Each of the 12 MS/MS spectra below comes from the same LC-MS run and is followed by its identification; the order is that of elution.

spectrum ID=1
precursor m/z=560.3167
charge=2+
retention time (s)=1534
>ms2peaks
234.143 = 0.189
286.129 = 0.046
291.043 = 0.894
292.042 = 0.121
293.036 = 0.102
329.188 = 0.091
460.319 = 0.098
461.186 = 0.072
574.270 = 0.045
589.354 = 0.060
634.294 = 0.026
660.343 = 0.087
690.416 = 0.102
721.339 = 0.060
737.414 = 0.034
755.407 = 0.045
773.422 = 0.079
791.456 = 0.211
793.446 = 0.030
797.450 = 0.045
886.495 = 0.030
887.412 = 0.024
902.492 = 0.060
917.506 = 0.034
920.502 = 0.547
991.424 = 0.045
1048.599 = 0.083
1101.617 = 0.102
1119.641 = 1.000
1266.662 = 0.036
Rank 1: AKETTEIISK
Confidence: 0.99
Modifications: none; Share of listed intensity explained: 59%; Backbone bonds with an ion: 8 of 9; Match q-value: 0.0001
Fragment matches: 234.143 [y2]; 329.188 [b3]; 460.319 [y4]; 589.354 [y5]; 690.416 [y6]; 755.407 [b7-H2O]; 773.422 [b7]; 791.456 [y7]; 886.495 [b8]; 902.492 [y8-H2O]; 920.502 [y8]; 1048.599 [y9]; 1119.641 [prec]

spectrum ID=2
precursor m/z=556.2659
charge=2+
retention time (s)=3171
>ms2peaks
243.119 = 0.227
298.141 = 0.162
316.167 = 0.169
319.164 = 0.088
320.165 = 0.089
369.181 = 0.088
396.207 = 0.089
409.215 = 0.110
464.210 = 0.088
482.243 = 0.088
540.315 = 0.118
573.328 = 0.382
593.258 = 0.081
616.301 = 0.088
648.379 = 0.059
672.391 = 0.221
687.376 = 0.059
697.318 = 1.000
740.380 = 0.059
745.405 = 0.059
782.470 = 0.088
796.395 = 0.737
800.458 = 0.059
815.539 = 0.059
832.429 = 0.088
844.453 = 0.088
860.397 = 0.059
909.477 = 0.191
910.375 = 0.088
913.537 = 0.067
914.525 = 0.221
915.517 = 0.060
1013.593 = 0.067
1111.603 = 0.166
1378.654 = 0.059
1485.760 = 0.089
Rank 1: DSIVSQYGDK
Confidence: 0.90
Modifications: none; Share of listed intensity explained: 43%; Backbone bonds with an ion: 4 of 9; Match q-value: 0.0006
Fragment matches: 298.141 [b3-H2O]; 319.164 [y3]; 464.210 [y4-H2O]; 593.258 [y5-NH3]; 697.318 [y6]; 796.395 [y7]; 909.477 [y8]

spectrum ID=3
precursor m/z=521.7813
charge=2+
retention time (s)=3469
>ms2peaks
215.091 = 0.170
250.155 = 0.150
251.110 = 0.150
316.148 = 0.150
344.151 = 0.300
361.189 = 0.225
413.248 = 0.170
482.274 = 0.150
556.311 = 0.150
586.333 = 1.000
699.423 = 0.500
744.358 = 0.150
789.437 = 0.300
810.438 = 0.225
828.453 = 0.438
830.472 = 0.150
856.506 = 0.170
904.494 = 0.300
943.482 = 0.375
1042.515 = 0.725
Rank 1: VDEISPNIR
Confidence: 0.99
Modifications: none; Share of listed intensity explained: 55%; Backbone bonds with an ion: 5 of 8; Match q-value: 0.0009
Fragment matches: 250.155 [y4^2]; 316.148 [a3]; 344.151 [b3]; 482.274 [y4-NH3]; 586.333 [y5]; 699.423 [y6]; 810.438 [y7-H2O]; 828.453 [y7]; 943.482 [y8]

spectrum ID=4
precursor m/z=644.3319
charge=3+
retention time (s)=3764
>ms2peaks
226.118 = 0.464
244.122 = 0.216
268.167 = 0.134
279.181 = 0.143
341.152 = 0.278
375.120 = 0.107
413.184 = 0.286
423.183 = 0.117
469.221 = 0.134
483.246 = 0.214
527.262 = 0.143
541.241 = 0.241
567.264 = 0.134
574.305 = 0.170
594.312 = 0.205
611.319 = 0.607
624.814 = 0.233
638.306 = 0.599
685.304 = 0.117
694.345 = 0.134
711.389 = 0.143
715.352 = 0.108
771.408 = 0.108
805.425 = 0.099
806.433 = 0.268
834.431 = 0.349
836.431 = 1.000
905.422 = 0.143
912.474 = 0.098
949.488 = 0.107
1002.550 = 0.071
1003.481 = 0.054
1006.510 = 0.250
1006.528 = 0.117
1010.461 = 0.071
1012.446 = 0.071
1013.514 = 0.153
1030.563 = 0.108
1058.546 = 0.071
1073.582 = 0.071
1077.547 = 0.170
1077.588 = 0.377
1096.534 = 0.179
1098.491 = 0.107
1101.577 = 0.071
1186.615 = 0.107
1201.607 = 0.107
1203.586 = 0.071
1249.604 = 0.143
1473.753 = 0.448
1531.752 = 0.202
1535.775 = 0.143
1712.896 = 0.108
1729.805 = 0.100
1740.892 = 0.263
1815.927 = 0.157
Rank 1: AAKPDQPQPPAM[Oxidation]PQPVATA
Confidence: 0.90
Modifications: oxidation on M12; Share of listed intensity explained: 32%; Backbone bonds with an ion: 5 of 18; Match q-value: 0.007; Protein: Small ribosomal subunit protein uS3A (rps3-a, P02350); Organism: Xenopus laevis
Fragment matches: 268.167 [internal-PVA]; 611.319 [b6]; 624.814 [b12^2]; 638.306 [internal-PQPPAM[Oxidation]]; 836.431 [b8]; 912.474 [b18-H2O^2]; 1013.514 [b10-NH3]; 1073.582 [a11]; 1077.547 [y11-H2O]; 1101.577 [b11]; 1712.896 [a17]; 1740.892 [b17]

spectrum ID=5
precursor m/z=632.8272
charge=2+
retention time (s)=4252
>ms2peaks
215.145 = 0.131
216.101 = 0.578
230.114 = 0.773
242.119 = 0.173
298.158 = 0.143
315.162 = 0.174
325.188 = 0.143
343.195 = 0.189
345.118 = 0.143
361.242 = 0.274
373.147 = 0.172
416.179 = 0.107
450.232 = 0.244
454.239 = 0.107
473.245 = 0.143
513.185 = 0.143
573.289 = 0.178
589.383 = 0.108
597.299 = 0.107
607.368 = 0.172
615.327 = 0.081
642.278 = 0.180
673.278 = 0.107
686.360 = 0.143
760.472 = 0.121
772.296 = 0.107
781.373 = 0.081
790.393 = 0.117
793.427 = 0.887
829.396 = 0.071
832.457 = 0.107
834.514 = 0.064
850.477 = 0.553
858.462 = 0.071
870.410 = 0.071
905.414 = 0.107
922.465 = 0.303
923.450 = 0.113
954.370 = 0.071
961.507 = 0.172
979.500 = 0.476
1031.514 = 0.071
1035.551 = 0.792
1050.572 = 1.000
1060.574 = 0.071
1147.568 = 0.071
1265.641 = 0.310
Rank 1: TQIEPVFSESK
Confidence: 0.90
Modifications: none; Share of listed intensity explained: 38%; Backbone bonds with an ion: 6 of 10; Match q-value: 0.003
Fragment matches: 230.114 [b2]; 325.188 [b3-H2O]; 343.195 [b3]; 450.232 [y4]; 454.239 [b4-H2O]; 473.245 [internal-EPVF]; 573.289 [y10-H2O^2]; 597.299 [y5]; 793.427 [y7]; 905.414 [y8-NH3]; 922.465 [y8]; 1031.514 [b9]; 1035.551 [y9]

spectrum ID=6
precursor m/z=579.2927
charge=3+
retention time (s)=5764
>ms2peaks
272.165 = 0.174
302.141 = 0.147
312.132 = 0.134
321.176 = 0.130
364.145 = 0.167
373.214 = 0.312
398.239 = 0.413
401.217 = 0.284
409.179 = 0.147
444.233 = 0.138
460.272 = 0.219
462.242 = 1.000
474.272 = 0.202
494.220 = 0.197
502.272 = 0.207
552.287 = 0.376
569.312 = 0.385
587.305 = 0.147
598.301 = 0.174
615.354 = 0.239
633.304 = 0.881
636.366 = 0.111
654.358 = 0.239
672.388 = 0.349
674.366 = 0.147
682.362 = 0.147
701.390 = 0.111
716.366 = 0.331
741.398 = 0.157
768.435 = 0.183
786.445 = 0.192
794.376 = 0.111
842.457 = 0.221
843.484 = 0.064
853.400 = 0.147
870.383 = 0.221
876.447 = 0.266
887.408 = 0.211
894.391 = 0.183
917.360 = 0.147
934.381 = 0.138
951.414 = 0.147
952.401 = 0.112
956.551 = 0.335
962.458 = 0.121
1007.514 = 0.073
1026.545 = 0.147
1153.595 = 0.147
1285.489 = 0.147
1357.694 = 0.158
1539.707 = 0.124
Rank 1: TPVGFIGLGNM[Oxidation]GNPM[Oxidation]AK
Confidence: 0.90
Modifications: oxidation on M11 and oxidation on M15; Share of listed intensity explained: 35%; Backbone bonds with an ion: 6 of 16; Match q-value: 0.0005
Fragment matches: 444.233 [y4-H2O]; 462.242 [y4]; 474.272 [a5]; 502.272 [b5]; 569.312 [y6-CH4SO]; 615.354 [b6]; 633.304 [y6]; 654.358 [b7-H2O]; 887.408 [y9-CH4SO]; 894.391 [y8]; 934.381 [y9-NH3]; 951.414 [y9]

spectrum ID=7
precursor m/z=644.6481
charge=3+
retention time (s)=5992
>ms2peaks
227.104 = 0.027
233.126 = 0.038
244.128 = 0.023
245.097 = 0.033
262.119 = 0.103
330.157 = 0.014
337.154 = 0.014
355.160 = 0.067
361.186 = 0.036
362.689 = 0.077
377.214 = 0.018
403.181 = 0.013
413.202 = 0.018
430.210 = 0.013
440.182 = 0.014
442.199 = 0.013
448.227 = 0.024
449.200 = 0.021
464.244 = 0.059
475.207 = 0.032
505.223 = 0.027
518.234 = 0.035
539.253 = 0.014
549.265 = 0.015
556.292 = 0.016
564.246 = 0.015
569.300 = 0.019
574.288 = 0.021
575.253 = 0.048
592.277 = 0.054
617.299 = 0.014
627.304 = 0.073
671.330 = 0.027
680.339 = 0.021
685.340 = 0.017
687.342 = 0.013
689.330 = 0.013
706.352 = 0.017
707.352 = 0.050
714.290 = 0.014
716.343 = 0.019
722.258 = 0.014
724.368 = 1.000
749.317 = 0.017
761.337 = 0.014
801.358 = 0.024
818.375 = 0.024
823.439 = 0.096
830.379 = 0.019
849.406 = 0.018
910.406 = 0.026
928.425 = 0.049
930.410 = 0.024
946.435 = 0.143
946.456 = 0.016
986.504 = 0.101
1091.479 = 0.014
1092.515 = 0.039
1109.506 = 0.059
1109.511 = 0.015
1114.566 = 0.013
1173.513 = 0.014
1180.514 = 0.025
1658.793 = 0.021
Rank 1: FNVSGSPEQYVPYSTTR
Confidence: 0.99
Modifications: none; Share of listed intensity explained: 75%; Backbone bonds with an ion: 12 of 16; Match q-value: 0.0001; Protein: NADH dehydrogenase [ubiquinone] 1 alpha subcomplex subunit 12 (XELAEV_18021220mg, A0A974DAY5); Organism: Xenopus laevis
Fragment matches: 227.104 [internal-PE]; 245.097 [b2-NH3]; 262.119 [b2]; 361.186 [b3]; 362.689 [y6^2]; 377.214 [y3]; 430.210 [b4-H2O]; 442.199 [internal-SPEQ]; 448.227 [b4]; 464.244 [y4]; 549.265 [y9-NH3^2]; 575.253 [b6-NH3]; 592.277 [b6]; 617.299 [internal-PEQYV]; 627.304 [y5]; 671.330 [b7-H2O]; 689.330 [b7]; 706.352 [y6-H2O]; 707.352 [y6-NH3]; 724.368 [y6]; 801.358 [b8-NH3]; 818.375 [b8]; 823.439 [y7]; 928.425 [b9-H2O]; 946.435 [b9]; 986.504 [y8]; 1091.479 [b10-H2O]; 1109.506 [b10]; 1114.566 [y9]

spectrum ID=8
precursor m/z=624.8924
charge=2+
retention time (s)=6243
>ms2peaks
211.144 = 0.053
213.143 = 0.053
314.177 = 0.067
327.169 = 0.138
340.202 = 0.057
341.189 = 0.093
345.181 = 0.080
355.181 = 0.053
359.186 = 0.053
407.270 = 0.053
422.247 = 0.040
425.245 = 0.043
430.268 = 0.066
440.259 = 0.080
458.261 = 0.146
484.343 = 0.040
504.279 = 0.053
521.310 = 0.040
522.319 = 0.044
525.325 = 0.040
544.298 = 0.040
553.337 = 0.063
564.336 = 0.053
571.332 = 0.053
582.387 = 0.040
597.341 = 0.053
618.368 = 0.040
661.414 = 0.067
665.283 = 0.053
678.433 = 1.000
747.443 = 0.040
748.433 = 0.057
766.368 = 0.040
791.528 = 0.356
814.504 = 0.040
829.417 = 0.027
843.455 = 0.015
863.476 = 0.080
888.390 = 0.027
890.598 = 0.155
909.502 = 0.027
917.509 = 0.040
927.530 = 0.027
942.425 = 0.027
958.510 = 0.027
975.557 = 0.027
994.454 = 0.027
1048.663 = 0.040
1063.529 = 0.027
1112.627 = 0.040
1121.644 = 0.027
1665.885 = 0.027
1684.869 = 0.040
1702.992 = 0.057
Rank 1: ISGTVIPPPLVR
Confidence: 0.90
Modifications: none; Share of listed intensity explained: 58%; Backbone bonds with an ion: 4 of 11; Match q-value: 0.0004
Fragment matches: 211.144 [internal-IP]; 341.189 [b4-H2O]; 345.181 [internal-SGTV]; 359.186 [b4]; 407.270 [internal-VIPP]; 430.268 [a5]; 440.259 [b5-H2O]; 458.261 [b5]; 553.337 [b6-H2O]; 661.414 [y6-NH3]; 678.433 [y6]; 747.443 [b8-H2O]; 791.528 [y7]; 890.598 [y8]; 1048.663 [y10]

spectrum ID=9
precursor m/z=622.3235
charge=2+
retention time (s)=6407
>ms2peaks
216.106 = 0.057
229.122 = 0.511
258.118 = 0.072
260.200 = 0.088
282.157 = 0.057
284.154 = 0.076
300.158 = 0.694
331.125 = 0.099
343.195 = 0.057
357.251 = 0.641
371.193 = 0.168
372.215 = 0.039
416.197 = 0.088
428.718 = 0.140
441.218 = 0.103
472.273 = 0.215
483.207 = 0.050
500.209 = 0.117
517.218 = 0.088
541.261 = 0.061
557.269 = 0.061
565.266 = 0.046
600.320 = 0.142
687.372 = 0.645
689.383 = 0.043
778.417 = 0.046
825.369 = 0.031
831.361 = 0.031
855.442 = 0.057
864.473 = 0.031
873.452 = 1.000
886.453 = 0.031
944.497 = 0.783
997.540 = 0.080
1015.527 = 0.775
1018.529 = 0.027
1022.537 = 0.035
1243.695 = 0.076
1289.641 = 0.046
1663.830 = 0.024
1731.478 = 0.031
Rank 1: DIAAWSQDPLK
Confidence: 0.99
Modifications: none; Share of listed intensity explained: 80%; Backbone bonds with an ion: 7 of 10; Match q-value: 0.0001
Fragment matches: 229.122 [b2]; 260.200 [y2]; 300.158 [b3]; 331.125 [internal-SQD]; 357.251 [y3]; 371.193 [b4]; 416.197 [internal-AAWS]; 428.718 [y7-NH3^2]; 472.273 [y4]; 557.269 [b5]; 687.372 [y6]; 855.442 [y7-H2O]; 873.452 [y7]; 944.497 [y8]; 1015.527 [y9]

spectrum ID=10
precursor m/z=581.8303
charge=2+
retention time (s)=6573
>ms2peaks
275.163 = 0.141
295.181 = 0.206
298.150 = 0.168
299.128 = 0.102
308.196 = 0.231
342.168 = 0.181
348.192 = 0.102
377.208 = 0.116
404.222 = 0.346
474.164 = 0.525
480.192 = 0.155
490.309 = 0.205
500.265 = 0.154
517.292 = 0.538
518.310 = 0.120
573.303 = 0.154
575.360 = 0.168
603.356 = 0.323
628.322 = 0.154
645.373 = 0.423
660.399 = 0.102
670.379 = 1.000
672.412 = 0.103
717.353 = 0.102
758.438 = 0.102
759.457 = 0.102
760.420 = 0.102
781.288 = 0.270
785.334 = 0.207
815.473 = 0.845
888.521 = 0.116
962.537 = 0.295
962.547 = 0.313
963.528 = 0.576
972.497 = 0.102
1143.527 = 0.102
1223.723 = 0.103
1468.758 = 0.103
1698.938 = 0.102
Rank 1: SLFGLQLEQK
Confidence: 0.90
Modifications: none; Share of listed intensity explained: 25%; Backbone bonds with an ion: 4 of 9; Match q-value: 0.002
Fragment matches: 348.192 [b3]; 500.265 [y4-NH3]; 517.292 [y4]; 573.303 [prec-NH3^2]; 628.322 [y5-NH3]; 758.438 [y6]; 815.473 [y7]; 962.537 [y8]

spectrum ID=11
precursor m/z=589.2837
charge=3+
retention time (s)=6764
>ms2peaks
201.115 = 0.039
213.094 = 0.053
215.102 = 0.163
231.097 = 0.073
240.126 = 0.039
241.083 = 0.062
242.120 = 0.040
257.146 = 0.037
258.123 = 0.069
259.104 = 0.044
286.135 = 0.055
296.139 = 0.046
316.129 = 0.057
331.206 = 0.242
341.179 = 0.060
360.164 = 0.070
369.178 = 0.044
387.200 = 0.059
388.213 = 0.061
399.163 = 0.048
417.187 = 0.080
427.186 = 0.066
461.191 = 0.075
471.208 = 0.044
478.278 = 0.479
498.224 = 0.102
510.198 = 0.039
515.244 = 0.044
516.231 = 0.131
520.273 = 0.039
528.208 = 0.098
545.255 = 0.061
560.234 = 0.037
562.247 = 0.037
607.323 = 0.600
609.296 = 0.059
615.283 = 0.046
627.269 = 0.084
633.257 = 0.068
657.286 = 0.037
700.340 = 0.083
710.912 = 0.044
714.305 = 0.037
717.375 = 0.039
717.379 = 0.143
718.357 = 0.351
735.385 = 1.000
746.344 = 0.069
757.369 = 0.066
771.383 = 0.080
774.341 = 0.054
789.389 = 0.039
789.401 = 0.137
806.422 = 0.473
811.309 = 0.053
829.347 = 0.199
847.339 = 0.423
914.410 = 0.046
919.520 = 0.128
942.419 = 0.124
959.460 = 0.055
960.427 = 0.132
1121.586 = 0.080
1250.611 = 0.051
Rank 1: VDATEESDLAQEFGVR
Confidence: 0.99
Modifications: none; Share of listed intensity explained: 65%; Backbone bonds with an ion: 10 of 15; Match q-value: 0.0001
Fragment matches: 215.102 [b2]; 231.097 [internal-TE]; 286.135 [b3]; 331.206 [y3]; 369.178 [b4-H2O]; 478.278 [y4]; 498.224 [b5-H2O]; 516.231 [b5]; 607.323 [y5]; 627.269 [b6-H2O]; 714.305 [b7-H2O]; 717.375 [y6-H2O]; 718.357 [y6-NH3]; 735.385 [y6]; 789.389 [y7-NH3]; 806.422 [y7]; 847.339 [b8]; 919.520 [y8]; 942.419 [b9-H2O]; 960.427 [b9]; 1121.586 [y10]; 1250.611 [y11]

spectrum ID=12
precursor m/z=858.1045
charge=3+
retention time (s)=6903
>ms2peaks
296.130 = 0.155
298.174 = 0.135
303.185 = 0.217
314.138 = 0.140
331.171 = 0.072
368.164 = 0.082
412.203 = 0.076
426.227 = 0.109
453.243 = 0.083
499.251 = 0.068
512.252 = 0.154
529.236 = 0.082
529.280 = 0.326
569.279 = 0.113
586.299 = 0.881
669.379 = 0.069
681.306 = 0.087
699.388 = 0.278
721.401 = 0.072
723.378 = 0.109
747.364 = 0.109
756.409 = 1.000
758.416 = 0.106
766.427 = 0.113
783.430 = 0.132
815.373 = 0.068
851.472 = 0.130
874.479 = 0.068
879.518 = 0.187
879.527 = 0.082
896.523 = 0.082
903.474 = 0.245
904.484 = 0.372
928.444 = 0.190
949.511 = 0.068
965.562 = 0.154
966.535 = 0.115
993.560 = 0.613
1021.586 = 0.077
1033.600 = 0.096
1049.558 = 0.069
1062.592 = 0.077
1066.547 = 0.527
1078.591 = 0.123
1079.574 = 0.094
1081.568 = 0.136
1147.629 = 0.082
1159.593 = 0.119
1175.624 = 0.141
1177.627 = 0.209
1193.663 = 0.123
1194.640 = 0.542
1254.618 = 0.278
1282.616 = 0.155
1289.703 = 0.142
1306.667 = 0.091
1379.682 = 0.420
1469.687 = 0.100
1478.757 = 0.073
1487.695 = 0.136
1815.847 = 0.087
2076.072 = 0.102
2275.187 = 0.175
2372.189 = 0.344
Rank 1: EAPLSSRPAGLNPSEYFGLGPEQR
Confidence: 0.90
Modifications: none; Share of listed intensity explained: 55%; Backbone bonds with an ion: 13 of 23; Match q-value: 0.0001
Fragment matches: 296.130 [internal-PSE-H2O]; 303.185 [y2]; 314.138 [internal-PSE]; 368.164 [internal-YFG]; 512.252 [y4-NH3]; 529.280 [y4]; 569.279 [y5-NH3]; 586.299 [y5]; 699.388 [y6]; 723.378 [b7-H2O]; 747.364 [y13^2]; 756.409 [y7]; 903.474 [y8]; 928.444 [b18-H2O^2]; 1062.592 [b11-NH3]; 1066.547 [y9]; 1079.574 [b11]; 1081.568 [y20^2]; 1175.624 [b12-H2O]; 1177.627 [y22-H2O^2]; 1193.663 [b12]; 1282.616 [y11]; 1379.682 [y12]; 2275.187 [y21]; 2372.189 [y22]

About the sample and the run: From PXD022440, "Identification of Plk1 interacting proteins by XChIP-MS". Sample source (organism): Xenopus laevis. Sample conditions: material: chromatin immunoprecipitate from sperm nuclei replicated in egg extract; extract: formaldehyde cross-linked chromatin immunoprecipitation, in-gel tryptic digest. The protease used was trypsin. Measurements were performed with TripleTOF 4600 as the instrument.